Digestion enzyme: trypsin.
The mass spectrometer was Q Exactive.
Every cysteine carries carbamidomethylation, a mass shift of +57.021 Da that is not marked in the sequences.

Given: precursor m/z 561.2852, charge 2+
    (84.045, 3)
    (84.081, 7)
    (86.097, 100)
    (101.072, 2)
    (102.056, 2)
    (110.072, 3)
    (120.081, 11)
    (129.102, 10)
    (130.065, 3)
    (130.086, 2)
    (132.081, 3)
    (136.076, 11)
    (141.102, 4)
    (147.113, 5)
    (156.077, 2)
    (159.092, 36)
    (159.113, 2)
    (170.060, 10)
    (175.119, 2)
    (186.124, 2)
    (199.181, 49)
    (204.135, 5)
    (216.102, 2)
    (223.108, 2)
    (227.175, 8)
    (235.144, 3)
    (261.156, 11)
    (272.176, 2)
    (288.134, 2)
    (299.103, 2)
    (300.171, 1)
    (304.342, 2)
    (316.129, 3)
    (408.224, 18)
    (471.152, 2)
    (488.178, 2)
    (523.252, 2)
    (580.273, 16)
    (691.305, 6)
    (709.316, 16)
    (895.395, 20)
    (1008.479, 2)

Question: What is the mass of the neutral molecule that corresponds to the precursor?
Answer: With 1.00728 as the proton mass, (m/z − 1.00728) × 2 = 1120.556 Da.

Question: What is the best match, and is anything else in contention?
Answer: LLWEGDFGGK
Confidence in the match: 0.99

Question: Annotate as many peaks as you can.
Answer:
ion	m/z
y1	147.11
y2	204.14
y3	261.16
y4	408.22
y5	523.25
y6	580.27
y7	709.32
y8	895.40
y9	1008.48
b2	227.18
y1-H2O	129.10
y1-NH3	130.09
y2-H2O	186.12
y7-H2O	691.31
a2	199.18
internal LW-CO	272.18
internal WE-CO	288.13
internal LW	300.17
internal WE	316.13
internal WEGD	488.18
imm. E-H2O	84.05
imm. K-NH3	84.08
imm. L/I	86.10
imm. E	102.06
imm. F	120.08
imm. W	159.09

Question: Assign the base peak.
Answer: You are looking at imm. L/I at m/z 86.097, which corresponds to the immonium ion of leucine or isoleucine.

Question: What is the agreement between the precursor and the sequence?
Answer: Error in ppm: +0.5 (calculated m/z 561.2849).

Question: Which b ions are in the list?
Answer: b2.

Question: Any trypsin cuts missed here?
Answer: Zero missed sites.